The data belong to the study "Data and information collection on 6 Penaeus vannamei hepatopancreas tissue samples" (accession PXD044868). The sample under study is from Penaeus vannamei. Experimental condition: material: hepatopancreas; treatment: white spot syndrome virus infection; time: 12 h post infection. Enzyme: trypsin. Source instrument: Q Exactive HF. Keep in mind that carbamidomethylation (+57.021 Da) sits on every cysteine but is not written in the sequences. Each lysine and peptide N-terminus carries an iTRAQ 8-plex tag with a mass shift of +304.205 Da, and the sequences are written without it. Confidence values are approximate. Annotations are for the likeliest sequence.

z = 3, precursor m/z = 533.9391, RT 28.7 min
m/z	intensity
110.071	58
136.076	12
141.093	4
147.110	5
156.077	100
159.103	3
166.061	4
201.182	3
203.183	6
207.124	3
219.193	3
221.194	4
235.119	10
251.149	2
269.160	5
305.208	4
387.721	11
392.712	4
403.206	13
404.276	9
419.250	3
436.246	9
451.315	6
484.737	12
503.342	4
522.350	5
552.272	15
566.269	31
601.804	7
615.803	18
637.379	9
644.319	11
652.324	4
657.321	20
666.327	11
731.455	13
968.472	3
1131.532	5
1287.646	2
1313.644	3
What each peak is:
  156.077 y1 +H
  269.160 y2 +I
  419.250 b1 +N
  403.206 b4^2 +DRD
  968.472 b5 +Y
  484.737 b5^2
  1131.532 b6 +Y
  566.269 b6^2
  615.803 b7^2 +V
  666.327 b8^2 +T
  251.149 y2-H2O
  1313.644 b8-H2O
  657.321 b8-H2O^2
  110.071 Imm-H
  136.076 Imm-Y
  305.208 intact tag
Sequence: NDRDYYVTIH (99%)
Formula: C64[13C]7H106N19[15N]O22
Calculated mass: 1598.7996 Da
Error: -2.6 ppm
Share of listed intensity explained: 66%
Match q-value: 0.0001
Protein: Metalloendopeptidase (C7M84_020533, A0A3R7P5D9)
Position in protein: 163-172
Species: Penaeus vannamei
Neutral mass: 1598.795 Da
Stretches of unproven order: D2-D4